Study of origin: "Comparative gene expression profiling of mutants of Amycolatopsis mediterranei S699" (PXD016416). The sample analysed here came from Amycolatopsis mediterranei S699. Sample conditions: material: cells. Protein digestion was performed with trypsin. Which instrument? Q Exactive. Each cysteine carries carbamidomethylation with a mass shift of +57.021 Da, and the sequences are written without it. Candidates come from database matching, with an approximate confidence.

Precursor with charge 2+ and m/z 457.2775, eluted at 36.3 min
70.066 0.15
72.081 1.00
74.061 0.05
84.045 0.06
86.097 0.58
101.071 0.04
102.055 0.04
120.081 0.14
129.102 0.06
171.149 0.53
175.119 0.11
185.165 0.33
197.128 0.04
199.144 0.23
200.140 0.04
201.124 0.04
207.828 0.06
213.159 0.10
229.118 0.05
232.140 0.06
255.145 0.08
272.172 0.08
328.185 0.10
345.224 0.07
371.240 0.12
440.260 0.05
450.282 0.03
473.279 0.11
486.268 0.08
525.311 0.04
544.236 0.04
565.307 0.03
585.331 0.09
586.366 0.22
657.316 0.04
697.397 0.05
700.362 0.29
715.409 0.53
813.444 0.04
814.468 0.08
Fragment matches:
  72.081 imm(V)
  86.097 imm(L/I)
  171.149 a2
  715.409 y6
  199.144 b2
  586.366 y5
  175.119 y1
  473.279 y4
  328.185 b3
  345.224 y3
  232.140 y2
  84.045 imm(E-H2O)
  229.118 int. VE
  697.397 y6-H2O
  201.124 int. VE-CO
  101.071 imm(Q)
  102.055 imm(E)
Top candidate: VVELQLGR, probability 99%
Modified residues: none | Molecular formula: C40H72N12O12 | Monoisotopic mass: 912.5393 Da | Precursor mass error: +1.3 ppm | Matched intensity: 65% | Backbone bonds with an ion: 6 of 7 | Organism: Amycolatopsis mediterranei | Order not fixed by the main ion series: none